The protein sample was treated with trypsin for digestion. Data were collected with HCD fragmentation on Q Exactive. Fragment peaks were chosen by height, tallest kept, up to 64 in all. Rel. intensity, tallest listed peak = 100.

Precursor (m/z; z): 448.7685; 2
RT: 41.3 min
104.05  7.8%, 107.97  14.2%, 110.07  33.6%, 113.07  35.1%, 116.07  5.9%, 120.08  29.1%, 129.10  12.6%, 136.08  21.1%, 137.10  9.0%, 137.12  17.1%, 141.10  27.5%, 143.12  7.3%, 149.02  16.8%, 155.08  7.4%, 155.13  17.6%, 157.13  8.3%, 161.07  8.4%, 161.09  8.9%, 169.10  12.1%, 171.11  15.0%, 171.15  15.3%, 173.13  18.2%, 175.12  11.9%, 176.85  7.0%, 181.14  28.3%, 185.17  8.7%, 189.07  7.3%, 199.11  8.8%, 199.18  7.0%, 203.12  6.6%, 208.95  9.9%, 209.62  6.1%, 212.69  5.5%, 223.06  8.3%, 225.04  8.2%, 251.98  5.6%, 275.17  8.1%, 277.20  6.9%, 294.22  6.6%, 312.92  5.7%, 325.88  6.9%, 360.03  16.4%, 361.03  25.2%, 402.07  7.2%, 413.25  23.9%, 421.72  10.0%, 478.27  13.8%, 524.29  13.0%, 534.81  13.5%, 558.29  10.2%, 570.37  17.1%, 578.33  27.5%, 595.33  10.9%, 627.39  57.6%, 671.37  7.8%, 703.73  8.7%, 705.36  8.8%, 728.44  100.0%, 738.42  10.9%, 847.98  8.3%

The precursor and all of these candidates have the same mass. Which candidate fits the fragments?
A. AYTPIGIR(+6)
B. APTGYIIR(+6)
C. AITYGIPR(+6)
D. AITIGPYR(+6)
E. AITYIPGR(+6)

Selected: B, APTGYIIR(+6). Matched b and y ions by option: 3 for A, 7 for B, 2 for C, 2 for D and 2 for E.

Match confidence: firm, 99%
Marked peaks: 181.14 = y1 +R(+6), 294.22 = y2 +I, 570.37 = y4 +YI, 627.39 = y5 +G, 728.44 = y6 +T, 413.25 = y7^2+ +P, 169.10 = b2 +AP, 277.20 = y2-NH3, 141.10 = a2, 136.08 = imm. Y